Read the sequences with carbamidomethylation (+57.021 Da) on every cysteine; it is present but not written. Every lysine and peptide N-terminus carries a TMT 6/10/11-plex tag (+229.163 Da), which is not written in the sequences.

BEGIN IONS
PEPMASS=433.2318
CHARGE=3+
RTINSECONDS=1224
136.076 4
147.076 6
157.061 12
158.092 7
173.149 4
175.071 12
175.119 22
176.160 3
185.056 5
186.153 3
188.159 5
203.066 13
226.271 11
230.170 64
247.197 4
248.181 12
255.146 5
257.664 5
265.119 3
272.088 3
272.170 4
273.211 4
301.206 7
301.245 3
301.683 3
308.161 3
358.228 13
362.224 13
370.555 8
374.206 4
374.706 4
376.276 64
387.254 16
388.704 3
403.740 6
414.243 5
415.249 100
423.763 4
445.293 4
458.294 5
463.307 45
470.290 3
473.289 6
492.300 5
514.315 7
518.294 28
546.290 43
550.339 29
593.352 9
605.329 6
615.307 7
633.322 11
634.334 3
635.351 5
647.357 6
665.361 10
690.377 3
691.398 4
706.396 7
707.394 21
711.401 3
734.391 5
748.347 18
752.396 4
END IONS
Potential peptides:
1) AGGMSDSSK (firm)
Chemical formula: C47[13C]8H94N12[15N]2O19S; Intensity explained: 70%; Cleavages seen: 8 of 8; Protein: Golgi-specific brefeldin A-resistance guanine nucleotide exchange factor 1 (GBF1, Q92538); Protein positions: 218-226; Species: Homo sapiens; Order taken from the database: none
Ion assignments:
b3	415.249
whole tag	230.170
y1	376.276
y2	463.307
b4	546.290
y3	550.339
a4	518.294
b6	748.347
a3	387.254
b2	358.228
internal SD	203.066
internal SS-H2O	157.061
internal SS	175.071
b5	633.322
y4	665.361
b1	301.206
b5-H2O	615.307
a5	605.329
y4-H2O	647.357
internal SS-CO	147.076
internal SD-H2O	185.056
y5-H2O	734.391
y5	752.396
a1	273.211
y2-H2O	445.293

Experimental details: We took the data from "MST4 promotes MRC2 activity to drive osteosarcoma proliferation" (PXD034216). organism=Homo sapiens. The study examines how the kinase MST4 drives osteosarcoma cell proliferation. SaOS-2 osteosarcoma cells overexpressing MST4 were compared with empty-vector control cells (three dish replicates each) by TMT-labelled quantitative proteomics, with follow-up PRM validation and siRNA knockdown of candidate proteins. Experimental condition: strain: SaOS-2; material: osteosarcoma cells; tmt mix: MST4 overexpression and empty vector control, three replicates each. For digestion, trypsin was used. MS/MS on Orbitrap Fusion, fragmentation by HCD.